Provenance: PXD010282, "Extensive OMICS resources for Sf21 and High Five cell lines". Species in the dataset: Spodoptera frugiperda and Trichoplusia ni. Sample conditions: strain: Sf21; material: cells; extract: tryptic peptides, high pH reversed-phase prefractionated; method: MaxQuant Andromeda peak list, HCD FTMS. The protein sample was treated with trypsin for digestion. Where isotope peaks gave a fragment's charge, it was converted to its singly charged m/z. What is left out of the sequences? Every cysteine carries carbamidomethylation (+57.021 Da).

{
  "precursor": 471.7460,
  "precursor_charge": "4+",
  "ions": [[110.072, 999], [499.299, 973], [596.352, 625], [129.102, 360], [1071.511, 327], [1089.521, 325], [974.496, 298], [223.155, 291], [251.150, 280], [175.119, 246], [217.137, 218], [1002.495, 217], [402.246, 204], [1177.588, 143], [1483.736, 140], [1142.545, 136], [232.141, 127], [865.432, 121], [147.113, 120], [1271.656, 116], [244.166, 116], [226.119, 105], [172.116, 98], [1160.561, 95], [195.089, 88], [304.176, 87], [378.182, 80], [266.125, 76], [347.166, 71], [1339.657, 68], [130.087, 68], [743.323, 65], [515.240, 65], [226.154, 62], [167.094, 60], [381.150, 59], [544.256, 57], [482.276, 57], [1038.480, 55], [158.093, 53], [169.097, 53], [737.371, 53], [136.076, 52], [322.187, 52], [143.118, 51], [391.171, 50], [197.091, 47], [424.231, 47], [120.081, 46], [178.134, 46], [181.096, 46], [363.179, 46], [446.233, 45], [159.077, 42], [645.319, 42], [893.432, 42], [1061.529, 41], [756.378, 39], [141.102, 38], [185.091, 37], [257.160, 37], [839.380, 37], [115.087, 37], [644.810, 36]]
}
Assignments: 110.07 -> H immonium | 136.08 -> Y immonium | 158.09 -> y1-NH3 | 159.08 -> int. SA | 175.12 -> y1 | 223.16 -> a2 | 226.12 -> int. QP | 251.15 -> b2 | 257.16 -> y2-NH3 | 266.13 -> int. QH | 304.18 -> b3-H2O | 322.19 -> b3 | 402.25 -> y4 | 482.28 -> y5-NH3 | 499.30 -> y5 | 596.35 -> y6 | 644.81 -> b11++ | 737.37 -> b6 | 865.43 -> b7 | 974.50 -> a8 | 1002.50 -> b8 | 1061.53 -> a9 | 1071.51 -> b9-H2O | 1089.52 -> b9 | 1142.55 -> b10-H2O | 1160.56 -> b10
Peptide matches:
* HIAYVH(+15.99)QHSAQPPGAVR	likely